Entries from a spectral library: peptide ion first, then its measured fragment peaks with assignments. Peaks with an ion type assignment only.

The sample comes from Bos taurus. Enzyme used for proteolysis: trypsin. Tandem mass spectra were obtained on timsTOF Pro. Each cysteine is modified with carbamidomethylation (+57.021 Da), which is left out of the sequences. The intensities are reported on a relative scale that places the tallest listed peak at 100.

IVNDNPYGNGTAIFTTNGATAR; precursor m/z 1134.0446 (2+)
418.234	2	y4
475.258	3	y5
556.267	6	b5
589.299	5	y6
636.293	2	b6-NH3
791.391	4	y8
856.406	3	y17++
873.411	3	b8
938.458	4	y9
962.426	2	y19-NH3++
1019.463	1	y20-NH3++
1027.980	1	y20++
1044.475	2	b10
1051.545	2	y10
1128.486	1	b11-NH3
1145.512	3	b11
2267.092	100	precursor
Confidence: 0.99

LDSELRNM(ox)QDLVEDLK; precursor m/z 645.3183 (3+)
427.178	8	b4-H2O
569.278	6	y14+++
603.337	22	y5
639.319	6	precursor-H2O+++
639.637	6	precursor-NH3+++
666.313	6	b11++
688.840	18	y11++
716.415	28	y6
780.367	5	b13++
809.909	12	y13++
959.498	10	y8
1489.758	25	y12
1705.832	100	y14
1756.871	14	y15-CH4SO
1802.846	32	y15-H2O
1820.857	82	y15
Confidence: 0.99

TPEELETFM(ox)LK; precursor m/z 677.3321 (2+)
261.126	4	internal M(ox)L
300.153	5	a3
310.144	7	b3-H2O
328.155	9	b3
356.140	3	internal PEE
407.237	4	y3
457.186	20	b4
554.297	11	y4
570.276	8	b5
591.346	15	y5-CH4SO
617.800	4	y10-H2O++
618.302	9	y10-NH3++
637.328	4	y5-H2O
655.342	23	y5
668.321	13	precursor-H2O++
699.330	9	b6
720.388	7	y6-CH4SO
766.370	14	y6-H2O
784.384	34	y6
897.473	46	y7
1026.506	10	y8
1091.557	19	y9-CH4SO
1137.536	4	y9-H2O
1155.550	30	y9
1252.606	100	y10
Confidence: 0.99

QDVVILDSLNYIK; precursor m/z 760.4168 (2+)
424.213	24	b4-H2O
442.232	24	b4
537.302	31	y4
538.283	22	b5-NH3
650.386	14	y5
737.418	31	y6
751.418	58	precursor-H2O++
852.436	35	y7
965.524	100	y8
1061.577	23	y9-NH3
Confidence: 0.99

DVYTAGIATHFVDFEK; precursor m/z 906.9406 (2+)
215.103	6	b2
378.170	4	b3
423.221	3	y3
461.204	7	b4-H2O
479.205	13	b4
532.242	5	b5-H2O
538.247	5	y4
607.274	7	b6
637.314	11	y5
702.351	1	b7-H2O
718.363	15	y13++
760.365	3	b14-H2O++
773.385	2	b8-H2O
784.379	10	y6
799.904	3	y14++
840.422	3	y15-H2O++
892.447	3	b9
897.940	4	precursor-H2O++
903.434	8	y7-H2O
921.439	12	y7
1022.488	5	y8
1029.486	2	b10
1093.525	17	y9
1263.626	10	y11
1275.635	2	b12
1812.864	100	precursor
Confidence: 0.99